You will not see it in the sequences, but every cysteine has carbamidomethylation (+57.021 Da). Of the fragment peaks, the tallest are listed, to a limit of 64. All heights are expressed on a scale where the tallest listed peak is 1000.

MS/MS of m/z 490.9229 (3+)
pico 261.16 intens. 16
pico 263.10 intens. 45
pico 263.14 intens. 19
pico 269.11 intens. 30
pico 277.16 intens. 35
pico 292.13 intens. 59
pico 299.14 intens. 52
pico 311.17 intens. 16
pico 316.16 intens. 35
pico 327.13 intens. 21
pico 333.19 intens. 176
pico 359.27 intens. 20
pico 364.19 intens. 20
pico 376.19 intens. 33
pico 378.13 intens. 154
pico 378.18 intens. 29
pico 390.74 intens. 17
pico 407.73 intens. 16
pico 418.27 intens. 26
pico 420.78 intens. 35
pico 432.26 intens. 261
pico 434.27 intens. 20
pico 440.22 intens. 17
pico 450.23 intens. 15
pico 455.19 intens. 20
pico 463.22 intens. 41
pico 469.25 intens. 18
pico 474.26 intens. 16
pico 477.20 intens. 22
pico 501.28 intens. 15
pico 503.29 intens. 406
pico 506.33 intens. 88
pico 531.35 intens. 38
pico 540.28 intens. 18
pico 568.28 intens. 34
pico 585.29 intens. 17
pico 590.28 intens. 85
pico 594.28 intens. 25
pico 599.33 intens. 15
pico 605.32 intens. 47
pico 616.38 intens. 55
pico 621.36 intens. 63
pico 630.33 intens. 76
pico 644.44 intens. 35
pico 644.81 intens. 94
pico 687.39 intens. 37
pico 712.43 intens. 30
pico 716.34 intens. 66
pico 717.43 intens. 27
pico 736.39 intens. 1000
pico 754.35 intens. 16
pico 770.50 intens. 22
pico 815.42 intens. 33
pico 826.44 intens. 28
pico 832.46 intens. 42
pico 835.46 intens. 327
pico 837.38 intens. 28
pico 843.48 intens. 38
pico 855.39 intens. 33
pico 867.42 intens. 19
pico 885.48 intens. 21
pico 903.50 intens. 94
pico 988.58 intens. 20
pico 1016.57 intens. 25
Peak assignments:
- 503.29: y5
- 432.26: y4
- 333.19: y3
- 903.50: y9
- 292.13: b3
- 616.38: y6
- 832.46: y8
- 463.22: internal YLAD
- 316.16: y3-NH3
- 568.28: b5
- 855.39: b8
- 815.42: y8-NH3
- 837.38: b8-H2O
- 717.43: y7
- 1016.57: y10
- 885.48: y9-H2O
- 455.19: b4
- 440.22: internal YYL
- 754.35: b7
- 407.73: y8-H2O++
Call: GAYYLADTLAVSAR
Confidence: 99%
Formula: C66H103N17O21; Intensity explained: 34%; Backbone bonds with an ion: 9 of 13; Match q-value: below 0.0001; Protein match: Outer membrane beta-barrel domain-containing protein (MXAN_2539, Q1D9B5); Protein's organism: Myxococcus xanthus

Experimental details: The material is from Myxococcus xanthus DK 1622. The sample: strain: DK1622 background; material: cells. The proteins underwent trypsin digestion. The spectra come from Orbitrap Exploris 480, and fragmentation was by HCD.